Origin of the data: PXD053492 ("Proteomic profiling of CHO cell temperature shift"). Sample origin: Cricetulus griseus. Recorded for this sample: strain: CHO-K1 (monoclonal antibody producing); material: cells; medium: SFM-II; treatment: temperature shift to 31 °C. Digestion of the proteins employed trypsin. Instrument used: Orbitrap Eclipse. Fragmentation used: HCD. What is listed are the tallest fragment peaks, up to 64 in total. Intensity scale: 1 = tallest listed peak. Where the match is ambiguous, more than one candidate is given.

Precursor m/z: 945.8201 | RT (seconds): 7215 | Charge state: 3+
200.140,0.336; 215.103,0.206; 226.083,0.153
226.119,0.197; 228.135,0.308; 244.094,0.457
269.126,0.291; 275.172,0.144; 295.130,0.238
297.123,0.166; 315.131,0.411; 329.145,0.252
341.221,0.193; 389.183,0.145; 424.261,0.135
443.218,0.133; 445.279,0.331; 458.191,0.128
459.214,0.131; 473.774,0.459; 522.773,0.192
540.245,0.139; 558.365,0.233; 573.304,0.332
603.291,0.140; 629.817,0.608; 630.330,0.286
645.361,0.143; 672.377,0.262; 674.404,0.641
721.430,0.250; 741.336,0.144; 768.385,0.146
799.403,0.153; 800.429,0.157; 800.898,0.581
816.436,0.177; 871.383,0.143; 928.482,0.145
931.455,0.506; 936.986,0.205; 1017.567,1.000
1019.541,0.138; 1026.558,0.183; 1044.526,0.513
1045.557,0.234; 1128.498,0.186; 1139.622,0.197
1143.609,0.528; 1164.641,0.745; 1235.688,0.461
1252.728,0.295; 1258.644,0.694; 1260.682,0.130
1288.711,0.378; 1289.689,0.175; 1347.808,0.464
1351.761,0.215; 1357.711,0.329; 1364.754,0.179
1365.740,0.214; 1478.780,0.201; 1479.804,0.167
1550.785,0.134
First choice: AGLSLKDMDLVDVNEAFAPQYLAVQK 0.99
PTMs: none; Mass error: -4.9 ppm; Explained intensity: 65%; Order taken from the database: A1-M8, N14-E15, P19-Q20, A23-V24, Q25-K26
Annotated peaks: y9 = 1017.567, y10 = 1164.641, b12 = 1258.644, b12^2 = 629.817, b15^2 = 800.898, b11 = 1143.609, b10 = 1044.526, b9 = 931.455, y11 = 1235.688, y8^2 = 473.774, int. NE = 244.094, int. NEA = 315.131, int. VQ-CO = 200.140, int. PQYLA = 573.304, y4 = 445.279, b13 = 1357.711, int. VQ = 228.135, int. PQYLAV = 672.377, int. DVN = 329.145, y6 = 721.430, y5 = 558.365, int. VD = 215.103, y13 = 1478.780, int. PQ = 226.119, b10^2 = 522.773, b8 = 816.436, int. NEA-H2O = 297.123, b8-NH3 = 799.403, int. NE-H2O = 226.083, int. PQY = 389.183, y2 = 275.172, b5-H2O = 424.261, int. DLVD = 443.218, int. DVNE = 458.191